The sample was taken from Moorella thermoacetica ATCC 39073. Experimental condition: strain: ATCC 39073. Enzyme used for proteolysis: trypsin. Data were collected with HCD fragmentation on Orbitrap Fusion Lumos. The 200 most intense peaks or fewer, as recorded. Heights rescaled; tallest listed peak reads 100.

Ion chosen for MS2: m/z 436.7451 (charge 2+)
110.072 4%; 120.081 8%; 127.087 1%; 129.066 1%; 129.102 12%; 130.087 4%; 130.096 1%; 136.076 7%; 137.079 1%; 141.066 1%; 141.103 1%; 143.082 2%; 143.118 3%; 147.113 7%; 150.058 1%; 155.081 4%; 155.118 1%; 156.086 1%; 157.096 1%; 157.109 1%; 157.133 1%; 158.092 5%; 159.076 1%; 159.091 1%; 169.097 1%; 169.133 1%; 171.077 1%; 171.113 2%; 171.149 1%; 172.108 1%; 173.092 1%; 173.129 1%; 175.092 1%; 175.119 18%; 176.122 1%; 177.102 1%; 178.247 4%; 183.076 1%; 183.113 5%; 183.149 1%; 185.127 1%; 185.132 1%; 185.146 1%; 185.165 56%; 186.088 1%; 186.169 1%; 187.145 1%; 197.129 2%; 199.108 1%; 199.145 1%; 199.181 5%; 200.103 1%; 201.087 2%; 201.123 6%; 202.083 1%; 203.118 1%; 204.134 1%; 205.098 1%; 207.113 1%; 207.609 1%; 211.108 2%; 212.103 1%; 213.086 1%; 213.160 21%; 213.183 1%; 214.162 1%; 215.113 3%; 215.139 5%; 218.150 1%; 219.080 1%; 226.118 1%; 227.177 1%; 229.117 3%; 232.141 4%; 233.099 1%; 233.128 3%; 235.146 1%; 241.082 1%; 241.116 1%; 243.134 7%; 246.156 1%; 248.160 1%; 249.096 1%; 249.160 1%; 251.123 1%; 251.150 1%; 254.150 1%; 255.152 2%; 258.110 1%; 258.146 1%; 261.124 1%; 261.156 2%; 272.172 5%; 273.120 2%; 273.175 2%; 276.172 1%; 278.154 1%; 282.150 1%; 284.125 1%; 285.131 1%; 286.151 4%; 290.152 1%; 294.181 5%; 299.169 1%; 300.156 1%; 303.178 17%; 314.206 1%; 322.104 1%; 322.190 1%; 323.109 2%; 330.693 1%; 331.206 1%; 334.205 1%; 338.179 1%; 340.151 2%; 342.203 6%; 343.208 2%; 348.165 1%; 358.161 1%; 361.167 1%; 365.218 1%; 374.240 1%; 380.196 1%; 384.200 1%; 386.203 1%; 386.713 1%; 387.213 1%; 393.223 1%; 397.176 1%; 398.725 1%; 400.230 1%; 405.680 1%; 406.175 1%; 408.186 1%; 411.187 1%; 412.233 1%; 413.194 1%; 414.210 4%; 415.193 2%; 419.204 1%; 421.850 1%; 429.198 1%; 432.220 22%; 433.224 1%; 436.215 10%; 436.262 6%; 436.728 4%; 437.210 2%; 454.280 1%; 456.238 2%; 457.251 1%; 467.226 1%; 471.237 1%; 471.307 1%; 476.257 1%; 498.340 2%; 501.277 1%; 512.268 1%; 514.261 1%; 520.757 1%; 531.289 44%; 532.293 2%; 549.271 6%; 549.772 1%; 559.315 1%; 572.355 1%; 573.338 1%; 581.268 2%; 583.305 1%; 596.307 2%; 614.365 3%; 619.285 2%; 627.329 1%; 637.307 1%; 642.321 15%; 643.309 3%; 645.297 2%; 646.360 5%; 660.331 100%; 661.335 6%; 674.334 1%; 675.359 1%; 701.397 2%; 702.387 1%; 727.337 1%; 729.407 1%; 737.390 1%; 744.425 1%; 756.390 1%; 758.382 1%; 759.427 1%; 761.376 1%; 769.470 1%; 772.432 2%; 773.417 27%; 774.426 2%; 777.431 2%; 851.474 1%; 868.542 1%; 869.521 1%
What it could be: {"VLEVEAGR": "confident"}
Theoretical neutral mass: 871.4763 Da; Mass error: -0.8 ppm; Intensity explained: 62%; Neutral mass: 871.476 Da; Stretches of unproven order: none
Explained peaks: y6 at 660.33, a2 at 185.17, y5 at 531.29, y7 at 773.42, y4 at 432.22, b2 at 213.16, y1 at 175.12, y3 at 303.18, y6-H2O at 642.32, int LE at 243.13, y6 M+1 at 661.34, b3 at 342.20, int EV-CO at 201.12, int LE-CO at 215.14, y1-NH3 at 158.09, y3-NH3 at 286.15, y2 at 232.14, y4-H2O at 414.21, int EV at 229.12, y2-NH3 at 215.11, y6-NH3 at 643.31, y5 M+1 at 532.29, b3 M+1 at 343.21, y7 M+1 at 774.43, int EVE-H2O at 340.15, int EV-H2O at 211.11, int EA at 201.09, y4-NH3 at 415.19, int EVE at 358.16, y4-H2O^2 at 207.61, int AG at 129.07, y1 M+1 at 176.12, a2 M+1 at 186.17, y4 M+1 at 433.22, b2 M+1 at 214.16, int EA-CO at 173.09, y7-NH3 at 756.39, y1-H2O at 157.11, int EA-H2O at 183.08, y5-NH3 at 514.26, a3 at 314.21, int EVEA at 429.20, int EAG at 258.11
Probable co-eluting peptide: VAELQGVR, 2+, precursor 436.25. Ions: b2 at 171.11, b3 at 300.16, y3 at 331.21, y5 at 572.36, y6 at 701.40, y7 at 772.43